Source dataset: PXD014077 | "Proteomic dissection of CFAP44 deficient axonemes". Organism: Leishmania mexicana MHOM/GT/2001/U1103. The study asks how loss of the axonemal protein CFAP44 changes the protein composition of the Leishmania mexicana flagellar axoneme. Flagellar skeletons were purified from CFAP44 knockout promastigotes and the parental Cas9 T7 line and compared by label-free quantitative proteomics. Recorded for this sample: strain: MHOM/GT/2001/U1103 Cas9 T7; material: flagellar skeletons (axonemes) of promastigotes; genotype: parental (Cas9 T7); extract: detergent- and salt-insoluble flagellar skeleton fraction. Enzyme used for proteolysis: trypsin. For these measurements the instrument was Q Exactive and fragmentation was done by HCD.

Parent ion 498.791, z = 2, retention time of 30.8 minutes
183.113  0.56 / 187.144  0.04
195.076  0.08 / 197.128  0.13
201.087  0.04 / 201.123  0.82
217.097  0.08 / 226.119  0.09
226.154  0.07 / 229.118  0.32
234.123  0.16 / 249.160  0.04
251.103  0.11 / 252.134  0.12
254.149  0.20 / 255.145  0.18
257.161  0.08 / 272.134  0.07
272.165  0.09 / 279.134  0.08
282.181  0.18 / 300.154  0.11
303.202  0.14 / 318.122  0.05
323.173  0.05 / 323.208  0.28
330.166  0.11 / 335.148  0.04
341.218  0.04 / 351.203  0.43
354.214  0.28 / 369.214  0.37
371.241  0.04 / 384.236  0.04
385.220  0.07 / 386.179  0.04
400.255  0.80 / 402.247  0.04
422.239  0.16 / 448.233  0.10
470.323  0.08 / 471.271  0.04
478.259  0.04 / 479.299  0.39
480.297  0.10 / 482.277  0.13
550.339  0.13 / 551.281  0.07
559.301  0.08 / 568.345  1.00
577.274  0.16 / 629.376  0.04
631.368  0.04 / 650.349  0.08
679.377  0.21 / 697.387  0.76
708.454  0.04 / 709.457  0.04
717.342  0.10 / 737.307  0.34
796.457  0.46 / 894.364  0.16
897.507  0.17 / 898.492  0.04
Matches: {"VTVEAPPGVK": "firm, 99%"}
Elemental formula: C45H77N11O14 | Theoretical neutral mass: 995.5651 Da | Share of listed intensity explained: 57% | Bond coverage: 7 of 9 | Source protein: Cytoplasmic dynein 2 heavy chain 1 (LMXM_27_1750, E9AZ75) | Position in protein: 3999-4008
Fragment annotation: 183.113 (b2-H2O); 201.087 (internal EA); 201.123 (b2); 229.118 (internal VE); 249.160 (y5(2+)); 252.134 (internal PPG); 254.149 (internal PGV); 282.181 (b3-H2O); 300.154 (internal VEA); 303.202 (y3); 323.173 (internal APPG); 330.166 (internal TVE); 351.203 (internal PPGV); 400.255 (y4); 568.345 (y6); 679.377 (y7-H2O); 697.387 (y7); 796.457 (y8); 897.507 (y9)